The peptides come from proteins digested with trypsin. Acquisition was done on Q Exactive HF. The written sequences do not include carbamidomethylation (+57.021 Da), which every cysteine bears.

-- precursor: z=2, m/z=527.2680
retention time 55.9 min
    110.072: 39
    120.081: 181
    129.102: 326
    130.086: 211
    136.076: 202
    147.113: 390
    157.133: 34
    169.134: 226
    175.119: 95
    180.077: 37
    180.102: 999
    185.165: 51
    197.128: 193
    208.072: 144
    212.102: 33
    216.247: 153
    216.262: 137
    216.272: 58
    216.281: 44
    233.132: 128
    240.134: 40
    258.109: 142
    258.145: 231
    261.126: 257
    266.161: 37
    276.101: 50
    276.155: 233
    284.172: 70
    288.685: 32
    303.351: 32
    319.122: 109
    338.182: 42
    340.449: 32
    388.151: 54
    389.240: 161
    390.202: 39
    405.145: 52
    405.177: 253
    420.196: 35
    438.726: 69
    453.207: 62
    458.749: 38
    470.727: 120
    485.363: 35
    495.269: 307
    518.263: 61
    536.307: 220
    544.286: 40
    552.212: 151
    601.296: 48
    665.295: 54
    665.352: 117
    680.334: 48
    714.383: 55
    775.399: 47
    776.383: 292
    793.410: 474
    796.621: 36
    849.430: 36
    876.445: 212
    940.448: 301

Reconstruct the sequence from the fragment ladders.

Taking the precursor at m/z 527.2680 with its charge of 2+, we get a neutral mass of 1052.521 Da.

The y-ion series, read from the C-terminus, with a start of 19.018 (water plus a proton):
y1 147.113: +128.095 = K
y2 276.155: +129.042 = E
y3 389.240: +113.085 = L/I
y4 536.307: +147.067 = F
y5 665.352: +129.045 = E
y6 793.410: +128.058 = Q
y7 940.448: +147.038 = M(+15.99)
Going from the last y ion to the whole peptide (MH+): 113.08 = L/I

We read the b series from the N-terminus, starting from a proton (1.007):
b2 261.126: +260.119 = perhaps L/I + M(+15.99), or P + Y (order unknown)
b 665.295: +404.169 = an unread stretch
(MH+ - H2O) less the final b ion: 370.22 = an unread stretch

The peptide IM[Oxidation]QEFIEK is the match, with a theoretical mass of 1052.521 Da. The masses do not tell L from I, so that choice is not read from the ladders.

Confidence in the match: 99%
Assignments: immonium F 120.081 | y(1)-H2O 129.102 | y(1)-NH3 130.086 | y(1) 147.113 | b(2)-CH4SO 197.128 | a(2) 233.132 | int. QE 258.109 | y(2)-H2O 258.145 | b(2) 261.126 | int. M[Oxidation]Q 276.101 | y(2) 276.155 | y(3) 389.240 | int. EFI 390.202 | int. M[Oxidation]QE 405.145 | int. QEF 405.177 | y(7)-CH4SO²⁺ 438.726 | y(7)²⁺ 470.727 | precursor-CH4SO²⁺ 495.269 | precursor-H2O²⁺ 518.263 | y(4) 536.307 | int. M[Oxidation]QEF 552.212 | b(5)-CH4SO 601.296 | b(5) 665.295 | y(5) 665.352 | b(6)-CH4SO 714.383 | y(6)-H2O 775.399 | y(6)-NH3 776.383 | y(6) 793.410 | y(7)-CH4SO 876.445 | y(7) 940.448